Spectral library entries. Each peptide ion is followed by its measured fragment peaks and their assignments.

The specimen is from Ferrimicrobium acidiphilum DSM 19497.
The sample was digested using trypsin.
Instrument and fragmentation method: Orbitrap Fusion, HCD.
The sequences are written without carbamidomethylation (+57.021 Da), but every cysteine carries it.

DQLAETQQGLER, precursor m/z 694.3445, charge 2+
133.061: 97, 135.001: 40, 148.703: 56
164.635: 55, 168.493: 51, 173.398: 384
175.119: 85 y1, 185.165: 67, 226.082: 65 b2-H2O
244.093: 748 b2, 357.178: 283 b3, 384.360: 53
393.743: 72, 411.194: 59, 419.586: 59
440.212: 76, 474.270: 110 y4, 602.328: 141 y5
730.387: 161 y6, 831.436: 491 y7, 942.458: 74
960.479: 629 y8, 1014.494: 68 y9-NH3, 1031.516: 999 y9
1144.601: 470 y10
Probability correct: 99%